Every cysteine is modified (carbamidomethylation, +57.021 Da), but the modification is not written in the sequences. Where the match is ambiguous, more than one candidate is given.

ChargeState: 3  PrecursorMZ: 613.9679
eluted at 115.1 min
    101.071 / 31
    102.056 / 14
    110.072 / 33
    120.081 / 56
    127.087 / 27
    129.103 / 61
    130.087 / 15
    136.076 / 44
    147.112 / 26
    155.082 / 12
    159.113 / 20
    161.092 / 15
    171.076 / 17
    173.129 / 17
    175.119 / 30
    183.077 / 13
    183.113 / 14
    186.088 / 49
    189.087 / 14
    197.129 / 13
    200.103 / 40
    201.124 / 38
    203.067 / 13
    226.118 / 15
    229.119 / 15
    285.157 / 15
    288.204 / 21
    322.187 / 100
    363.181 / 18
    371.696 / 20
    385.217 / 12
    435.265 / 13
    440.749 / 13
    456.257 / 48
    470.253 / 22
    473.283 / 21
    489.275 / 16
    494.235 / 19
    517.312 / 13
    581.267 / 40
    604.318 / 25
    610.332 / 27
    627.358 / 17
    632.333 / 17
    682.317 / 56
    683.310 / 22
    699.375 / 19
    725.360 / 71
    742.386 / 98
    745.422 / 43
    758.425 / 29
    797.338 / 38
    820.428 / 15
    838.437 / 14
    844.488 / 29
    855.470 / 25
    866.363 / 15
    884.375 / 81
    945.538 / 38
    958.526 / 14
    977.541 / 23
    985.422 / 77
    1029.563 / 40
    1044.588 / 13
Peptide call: [Carbamyl]-RDLAKDITSDTSGDFR [0.70]; alternatively RDLAK[Carbamyl]DITSDTSGDFR [0.25]
The doubt is over which residue is modified.
Protein match: Annexin A1 (ANXA1, P04083) | Position in protein: 162-177 | Species: Homo sapiens | Measured neutral mass: 1838.882 Da
Assigned peaks under the best match: 120.081 Imm-F | 161.092 internal TS-CO | 171.076 internal TS-H2O | 175.119 y1 | 189.087 internal TS | 201.124 internal DL-CO | 203.067 internal SD | 229.119 internal DL | 322.187 y2 | 363.181 b6-NH3^2+ | 371.696 b6^2+ | 470.253 b8-NH3^2+ | 494.235 y4 | 581.267 y5 | 610.332 b5-NH3 | 627.358 b5 | 682.317 y6 | 725.360 b6-NH3 | 742.386 b6 | 797.338 y7 | 838.437 b7-NH3 | 855.470 b7 | 866.363 y8-H2O | 884.375 y8 | 985.422 y9

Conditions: The sample was obtained from Homo sapiens. Sample conditions: material: cell line; strain: TOV112DR. Peptides were generated by digestion with trypsin. Fragmented by HCD.